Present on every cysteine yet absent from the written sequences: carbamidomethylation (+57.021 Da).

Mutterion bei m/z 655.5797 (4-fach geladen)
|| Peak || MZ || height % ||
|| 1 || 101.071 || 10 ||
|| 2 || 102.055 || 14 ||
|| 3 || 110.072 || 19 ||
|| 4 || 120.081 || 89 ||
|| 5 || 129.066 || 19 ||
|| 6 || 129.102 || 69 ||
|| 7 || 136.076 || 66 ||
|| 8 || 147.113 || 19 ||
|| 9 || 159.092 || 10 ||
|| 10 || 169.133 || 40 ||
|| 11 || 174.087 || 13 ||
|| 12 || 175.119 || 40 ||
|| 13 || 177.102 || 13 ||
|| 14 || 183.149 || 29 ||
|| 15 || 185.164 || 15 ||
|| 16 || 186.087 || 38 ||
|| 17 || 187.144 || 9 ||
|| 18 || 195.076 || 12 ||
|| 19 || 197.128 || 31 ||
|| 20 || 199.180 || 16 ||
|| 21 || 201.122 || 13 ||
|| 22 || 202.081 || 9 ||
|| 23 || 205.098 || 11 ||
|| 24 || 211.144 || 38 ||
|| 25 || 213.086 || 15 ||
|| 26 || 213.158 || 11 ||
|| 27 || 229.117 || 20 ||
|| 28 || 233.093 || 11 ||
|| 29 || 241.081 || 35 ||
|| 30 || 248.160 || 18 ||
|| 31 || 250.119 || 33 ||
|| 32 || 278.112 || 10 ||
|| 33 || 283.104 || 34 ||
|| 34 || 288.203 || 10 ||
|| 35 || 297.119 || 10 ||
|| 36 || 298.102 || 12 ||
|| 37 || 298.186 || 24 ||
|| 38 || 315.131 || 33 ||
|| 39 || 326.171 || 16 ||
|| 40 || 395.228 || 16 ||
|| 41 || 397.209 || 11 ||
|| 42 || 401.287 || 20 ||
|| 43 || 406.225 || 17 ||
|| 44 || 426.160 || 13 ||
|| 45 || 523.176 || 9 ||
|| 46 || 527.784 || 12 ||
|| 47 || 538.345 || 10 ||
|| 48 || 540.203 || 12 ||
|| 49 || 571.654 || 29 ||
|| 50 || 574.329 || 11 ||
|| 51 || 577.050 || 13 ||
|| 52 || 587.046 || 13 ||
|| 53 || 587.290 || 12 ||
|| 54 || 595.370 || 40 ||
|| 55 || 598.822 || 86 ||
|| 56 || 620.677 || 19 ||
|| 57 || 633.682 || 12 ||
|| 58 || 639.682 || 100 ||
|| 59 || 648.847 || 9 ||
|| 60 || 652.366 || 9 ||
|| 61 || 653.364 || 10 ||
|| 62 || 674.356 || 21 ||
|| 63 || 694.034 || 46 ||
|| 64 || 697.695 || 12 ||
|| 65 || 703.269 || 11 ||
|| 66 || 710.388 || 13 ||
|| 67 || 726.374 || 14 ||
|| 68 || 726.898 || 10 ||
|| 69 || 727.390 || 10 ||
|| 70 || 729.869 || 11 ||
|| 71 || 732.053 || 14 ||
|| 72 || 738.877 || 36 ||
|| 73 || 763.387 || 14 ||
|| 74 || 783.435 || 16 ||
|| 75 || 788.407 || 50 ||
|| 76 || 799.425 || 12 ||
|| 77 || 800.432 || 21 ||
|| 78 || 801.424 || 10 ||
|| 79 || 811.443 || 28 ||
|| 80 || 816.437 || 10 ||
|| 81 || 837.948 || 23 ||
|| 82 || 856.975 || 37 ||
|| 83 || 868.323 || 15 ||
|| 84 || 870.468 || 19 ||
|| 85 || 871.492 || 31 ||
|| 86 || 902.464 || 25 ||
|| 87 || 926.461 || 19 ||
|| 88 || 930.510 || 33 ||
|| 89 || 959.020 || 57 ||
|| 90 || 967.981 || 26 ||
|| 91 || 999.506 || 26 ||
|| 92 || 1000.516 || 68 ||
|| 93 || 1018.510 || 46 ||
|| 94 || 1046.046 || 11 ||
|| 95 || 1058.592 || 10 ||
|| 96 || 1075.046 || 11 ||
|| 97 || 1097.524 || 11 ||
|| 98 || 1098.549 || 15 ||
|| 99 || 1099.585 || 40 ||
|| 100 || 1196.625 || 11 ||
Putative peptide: [-17.0265]-QEGQNYGFFLRIEKDTDGHLIR - 99%
Mods: cyclisation to pyroglutamate on the N-terminus | Chemical formula: C117H175N33O36 | Monoisotopic mass: 2618.2877 Da | Matched intensity: 41% | Cleavages seen: 19 of 21 | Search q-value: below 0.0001 | Source protein: Na(+)/H(+) exchange regulatory cofactor NHE-RF3 (Pdzk1, Q9JIL4) | Taxon: Mus musculus
Explained peaks: 175.119 y1, 288.203 y2, 401.287 y3, 538.345 y4, 595.370 y5, 298.186 y5^2+, 710.388 y6, 811.443 y7, 406.225 y7^2+, 926.461 y8, 527.784 y9^2+, 648.847 y11^2+, 726.898 y12^2+, 783.435 y13^2+, 856.975 y14^2+, 571.654 y14^3+, 930.510 y15^2+, 620.677 y15^3+, 959.020 y16^2+, 639.682 y16^3+, 694.034 y17^3+, 732.053 y18^3+, 241.081 b2, 298.102 b3, 426.160 b4, 540.203 b5, 703.269 b6, 523.176 b5-NH3, 213.086 a2, 297.119 int EGQ-H2O, 315.131 int EGQ, 101.071 imm Q, 102.055 imm E, 110.072 imm H, 120.081 imm F, 136.076 imm Y

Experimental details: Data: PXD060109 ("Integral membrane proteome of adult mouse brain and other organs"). The sample derives from Mus musculus. The sample: genotype: wild type; material: kidney; extract: integral membrane fraction (carbonate-extracted); time: adult. Digested with trypsin.